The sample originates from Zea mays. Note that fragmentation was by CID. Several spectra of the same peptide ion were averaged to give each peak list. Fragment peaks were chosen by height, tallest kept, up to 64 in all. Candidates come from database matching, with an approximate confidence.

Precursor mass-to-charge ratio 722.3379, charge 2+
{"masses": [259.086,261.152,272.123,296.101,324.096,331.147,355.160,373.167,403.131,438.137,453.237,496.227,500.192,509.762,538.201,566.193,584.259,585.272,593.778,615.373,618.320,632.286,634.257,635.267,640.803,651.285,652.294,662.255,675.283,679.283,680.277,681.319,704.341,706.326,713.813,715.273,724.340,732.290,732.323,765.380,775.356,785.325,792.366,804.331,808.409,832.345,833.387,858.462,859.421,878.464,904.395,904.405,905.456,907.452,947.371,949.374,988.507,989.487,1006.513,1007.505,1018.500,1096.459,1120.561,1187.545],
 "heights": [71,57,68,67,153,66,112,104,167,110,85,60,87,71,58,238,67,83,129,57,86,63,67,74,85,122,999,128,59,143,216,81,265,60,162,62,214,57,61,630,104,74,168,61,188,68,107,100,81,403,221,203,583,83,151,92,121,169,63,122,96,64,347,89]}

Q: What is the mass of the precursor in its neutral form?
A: 1442.661 Da. Working: subtract the proton mass 1.00728 from the m/z, then multiply by 2.

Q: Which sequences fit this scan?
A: YC[+57.0215]NQLLGEQYR
Match probability: 99%

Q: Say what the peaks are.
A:
m/z 296.101: a2
m/z 324.096: b2
m/z 403.131: C[+57.0215]NQ internal
m/z 438.137: b3
m/z 538.201: a4
m/z 566.193: b4
m/z 632.286: y10-17^2
m/z 635.267: y5-17
m/z 640.803: y10^2
m/z 651.285: a5
m/z 652.294: y5
m/z 662.255: b5-17
m/z 679.283: b5
m/z 713.813: prec-17^2
m/z 765.380: y6
m/z 775.356: b6-17
m/z 792.366: b6
m/z 832.345: b7-17
m/z 878.464: y7
m/z 988.507: y8-18
m/z 989.487: y8-17
m/z 1006.513: y8
m/z 1120.561: y9

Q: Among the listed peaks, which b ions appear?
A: b2, b3, b4, b5 and b6.

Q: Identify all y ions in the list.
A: y5, y6, y7, y8, y9 and y10.

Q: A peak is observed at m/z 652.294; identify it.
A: Peak m/z 652.294 -> y5: the last 5 residues (GEQYR), charge 1+.